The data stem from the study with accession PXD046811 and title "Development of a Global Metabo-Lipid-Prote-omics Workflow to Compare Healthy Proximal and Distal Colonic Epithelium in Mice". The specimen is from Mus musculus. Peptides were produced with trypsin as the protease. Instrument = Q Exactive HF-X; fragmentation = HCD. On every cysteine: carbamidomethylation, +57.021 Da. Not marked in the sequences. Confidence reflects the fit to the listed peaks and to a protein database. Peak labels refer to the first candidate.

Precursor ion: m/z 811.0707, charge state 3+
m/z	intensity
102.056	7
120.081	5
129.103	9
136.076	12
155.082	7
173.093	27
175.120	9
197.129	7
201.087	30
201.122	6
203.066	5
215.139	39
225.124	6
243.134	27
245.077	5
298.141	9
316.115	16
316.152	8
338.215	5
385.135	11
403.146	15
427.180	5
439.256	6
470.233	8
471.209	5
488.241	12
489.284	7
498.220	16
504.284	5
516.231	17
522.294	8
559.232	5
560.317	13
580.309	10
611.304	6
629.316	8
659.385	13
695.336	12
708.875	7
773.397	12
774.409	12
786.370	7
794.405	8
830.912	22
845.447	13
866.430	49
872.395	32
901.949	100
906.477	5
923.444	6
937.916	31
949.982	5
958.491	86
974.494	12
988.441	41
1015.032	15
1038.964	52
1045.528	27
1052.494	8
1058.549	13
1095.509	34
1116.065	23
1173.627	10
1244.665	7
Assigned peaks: y1 = 175.120, y4 = 489.284, y5 = 560.317, y6 = 659.385, y7 = 774.409, y8 = 845.447, y9 = 974.494, y10 = 1045.528, y11 = 1173.627, y12 = 1244.665, y14(2+) = 708.875, y15(2+) = 773.397, y16(2+) = 830.912, y17(2+) = 866.430, y18(2+) = 901.949, y19(2+) = 958.491, y20(2+) = 1015.032, y21(2+) = 1058.549, y22(2+) = 1116.065, b2 = 201.087, b3 = 316.115, b4 = 403.146, b5 = 516.231, b6 = 629.316, y19-NH3(2+) = 949.982, b4-H2O = 385.135, b5-H2O = 498.220, b6-H2O = 611.304, a2 = 173.093, internal SL = 201.122, internal DS = 203.066, internal ED = 245.077, internal DSL-H2O = 298.141, internal DSL = 316.152, imm(E) = 102.056
Interpretation: AEDSLLAADETAAKAEADVASLNR
Conf.: 0.99
Modifications: none | Formula: C100H167N29O41 | Error: +1.2 ppm | Intensity explained: 60% | Protein: Tpm1 protein (Tpm1, B7ZNL3) | Position in protein: 67-90 | Taxon: Mus musculus | Neutral mass: 2430.190 Da | Order not shown by the fragments: A1-E2, T11-A12, S21-N23